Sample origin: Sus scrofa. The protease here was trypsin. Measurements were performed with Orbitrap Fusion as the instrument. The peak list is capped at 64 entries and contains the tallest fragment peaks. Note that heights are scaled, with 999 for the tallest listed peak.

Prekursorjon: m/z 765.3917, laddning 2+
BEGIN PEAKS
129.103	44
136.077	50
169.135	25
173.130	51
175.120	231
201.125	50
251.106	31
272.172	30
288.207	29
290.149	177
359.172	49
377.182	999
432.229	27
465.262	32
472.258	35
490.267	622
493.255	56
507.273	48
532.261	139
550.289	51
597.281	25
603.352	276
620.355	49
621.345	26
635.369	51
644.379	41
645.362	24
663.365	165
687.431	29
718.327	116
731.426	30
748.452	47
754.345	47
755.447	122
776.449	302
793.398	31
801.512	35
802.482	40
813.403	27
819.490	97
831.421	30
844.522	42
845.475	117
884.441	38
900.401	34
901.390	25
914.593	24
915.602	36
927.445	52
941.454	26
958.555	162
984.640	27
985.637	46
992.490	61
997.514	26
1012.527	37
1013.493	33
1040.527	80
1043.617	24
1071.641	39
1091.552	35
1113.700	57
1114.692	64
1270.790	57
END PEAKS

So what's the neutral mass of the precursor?
Computed: 1528.769 Da. Method: (m/z − 1.00728) × 2.

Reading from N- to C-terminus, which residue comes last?
It is arginine (R).

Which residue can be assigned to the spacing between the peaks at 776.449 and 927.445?
Gap 150.996: cysteine (C) with trioxidation, residue mass 150.994.

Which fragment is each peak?
175.120 y1 +R, 290.149 y2 +D, 377.182 y3 +S, 490.267 y4 +L, 603.352 y5 +L, 754.345 y6 +C(+47.98), 493.255 b6, 663.365 b8 +GL, 776.449 b9 +L, 927.445 b10 +C(+47.98), 1040.527 b11 +L, 359.172 y3-H2O, 472.258 y4-H2O, 129.103 a2, 465.262 a6, 635.369 a8, 748.452 a9, 1012.527 a11, 173.130 int. LS-CO, 201.125 int. LS

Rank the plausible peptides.
GVAGAHGLLC(+47.98)LLSDR [0.90]